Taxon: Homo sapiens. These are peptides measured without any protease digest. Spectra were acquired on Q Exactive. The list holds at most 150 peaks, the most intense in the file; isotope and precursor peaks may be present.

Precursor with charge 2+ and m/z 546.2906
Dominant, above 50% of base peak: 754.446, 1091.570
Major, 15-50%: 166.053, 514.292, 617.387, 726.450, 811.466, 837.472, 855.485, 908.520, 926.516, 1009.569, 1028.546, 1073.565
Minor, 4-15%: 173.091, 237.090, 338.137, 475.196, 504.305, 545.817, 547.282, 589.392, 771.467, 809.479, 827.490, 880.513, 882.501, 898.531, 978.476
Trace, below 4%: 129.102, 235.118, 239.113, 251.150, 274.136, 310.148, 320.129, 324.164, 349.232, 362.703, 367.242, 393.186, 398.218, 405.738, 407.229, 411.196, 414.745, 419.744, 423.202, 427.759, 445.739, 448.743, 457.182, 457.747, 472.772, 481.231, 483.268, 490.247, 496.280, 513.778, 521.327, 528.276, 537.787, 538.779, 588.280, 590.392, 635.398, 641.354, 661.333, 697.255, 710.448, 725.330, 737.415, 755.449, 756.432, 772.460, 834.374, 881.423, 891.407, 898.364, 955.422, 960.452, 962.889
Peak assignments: 1091.570 (p) | 754.446 (b6) | 514.292 (p-CH4SO²⁺) | 726.450 (a6) | 908.520 (b8-H2O) | 855.485 (b7) | 617.387 (b5) | 166.053 (y1) | 237.090 (y2) | 475.196 (y4) | 589.392 (a5) | 173.091 (y2-CH4SO) | 504.305 (b4) | 338.137 (y3) | 367.242 (b3) | 457.182 (y4-H2O) | 725.330 (y6) | 239.113 (int(HT)) | 349.232 (b3-H2O) | 737.415 (b6-NH3) | 320.129 (y3-H2O) | 251.150 (int(HL)) | 588.280 (y5) | 481.231 (y8-NH3²⁺) | 411.196 (y4-CH4SO) | 310.148 (int(HTA)) | 755.449 (b6+i) | 590.392 (a5+i)
Proposed peptide: LPRHLHTAM(+15.99)
Certainty: 99%
Modifications: oxidation on M9
Chemical formula: C47H78N16O12S
Precursor mass error: -3.6 ppm
Share of listed intensity explained: 54%
Bonds covered: 6 of 8
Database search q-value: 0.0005
Species: Homo sapiens
Measured neutral mass: 1090.567 Da